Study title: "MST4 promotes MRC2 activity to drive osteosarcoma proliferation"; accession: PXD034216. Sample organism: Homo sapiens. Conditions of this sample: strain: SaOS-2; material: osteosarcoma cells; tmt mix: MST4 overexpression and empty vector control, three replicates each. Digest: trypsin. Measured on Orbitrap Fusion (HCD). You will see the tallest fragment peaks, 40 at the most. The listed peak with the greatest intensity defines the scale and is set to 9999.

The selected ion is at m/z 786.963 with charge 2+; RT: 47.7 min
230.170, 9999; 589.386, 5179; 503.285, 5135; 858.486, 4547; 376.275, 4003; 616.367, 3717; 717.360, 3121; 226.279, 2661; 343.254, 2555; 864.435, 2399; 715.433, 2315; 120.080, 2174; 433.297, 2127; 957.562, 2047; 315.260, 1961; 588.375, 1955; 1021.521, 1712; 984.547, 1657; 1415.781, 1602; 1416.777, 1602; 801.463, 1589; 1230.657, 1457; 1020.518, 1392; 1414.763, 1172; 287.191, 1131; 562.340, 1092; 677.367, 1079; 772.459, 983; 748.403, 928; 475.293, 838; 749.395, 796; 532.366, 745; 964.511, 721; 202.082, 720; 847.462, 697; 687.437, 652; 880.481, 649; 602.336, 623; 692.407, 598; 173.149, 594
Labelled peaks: 230.17 tag ion, 315.26 a1, 343.25 b1, 376.28 y1, 433.30 y2, 475.29 a2, 503.29 b2, 532.37 y3, 588.38 a3, 589.39 y4, 616.37 b3, 687.44 a4, 715.43 b4, 772.46 b5, 801.46 y6, 858.49 y7, 957.56 y8, 984.55 b7, 1230.66 y10
Candidates:
  (tmt)-IC(cam)IVGPN(deam)GVGK(tmt) [0.99]
PTMs: a TMT 6/10/11-plex tag on the N-terminus, carbamidomethylation on C2, deamidation on N7 and a TMT 6/10/11-plex tag on K11
Formula: C64[13C]8H123N15[15N]2O19S
Bond coverage: 9 of 10
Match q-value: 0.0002
From protein: ATP-binding cassette sub-family F member 1 (ABCF1, Q8NE71)
Location: 654-664
Organism: Homo sapiens
Residues the ladder does not order: P6-N7